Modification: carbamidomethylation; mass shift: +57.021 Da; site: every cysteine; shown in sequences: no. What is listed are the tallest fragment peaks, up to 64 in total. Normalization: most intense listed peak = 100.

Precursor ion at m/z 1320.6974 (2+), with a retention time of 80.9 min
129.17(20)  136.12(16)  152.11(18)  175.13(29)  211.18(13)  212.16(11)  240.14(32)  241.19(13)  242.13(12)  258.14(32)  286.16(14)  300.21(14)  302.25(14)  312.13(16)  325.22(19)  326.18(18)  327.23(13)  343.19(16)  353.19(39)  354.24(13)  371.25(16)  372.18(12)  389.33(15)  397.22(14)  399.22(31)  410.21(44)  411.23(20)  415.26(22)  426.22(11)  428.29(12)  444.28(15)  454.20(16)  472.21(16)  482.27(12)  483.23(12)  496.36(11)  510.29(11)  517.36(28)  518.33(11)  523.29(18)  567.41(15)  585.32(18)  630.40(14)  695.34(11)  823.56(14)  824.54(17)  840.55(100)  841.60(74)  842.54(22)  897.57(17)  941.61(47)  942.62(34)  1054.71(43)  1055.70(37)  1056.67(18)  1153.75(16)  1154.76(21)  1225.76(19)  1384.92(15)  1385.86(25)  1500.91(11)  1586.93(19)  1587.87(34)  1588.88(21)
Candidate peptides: {"EQLGLDGELVSDCAVLTPLIQTLR": 0.99}
PTMs: only the fixed ones | Formula: C114H194N30O39S | Explained intensity: 45% | Backbone bonds with an ion: 13 of 23 | Protein match: Carbamoyl dehydratase HypE (hypE, P24193) | Taxon: Escherichia coli | Neutral mass: 2639.380 Da
Labelled peaks:
175.13,y(1)
389.33,y(3)
517.36,y(4)
630.40,y(5)
840.55,y(7)
941.61,y(8)
1054.71,y(9)
1153.75,y(10)
1384.92,y(12)
1586.93,y(14)
258.14,b(2)
371.25,b(3)
428.29,b(4)
823.56,y(7)-17
240.14,b(2)-18
353.19,b(3)-18
410.21,b(4)-18
523.29,b(5)-18
695.34,b(7)-18
824.54,b(8)-18
343.19,a(3)
518.33,y(4) iso1
942.62,y(8) iso1

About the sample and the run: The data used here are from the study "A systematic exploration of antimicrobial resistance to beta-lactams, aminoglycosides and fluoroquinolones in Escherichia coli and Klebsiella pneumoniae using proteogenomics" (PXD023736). The sample was taken from Escherichia coli. The sample: material: cell pellet; medium: Mueller-Hinton II broth; time: overnight culture. The protease used was trypsin. Instrument used: Orbitrap Fusion Lumos. Fragmentation used: HCD. The fragment scans are low resolution (about ±0.5 m/z).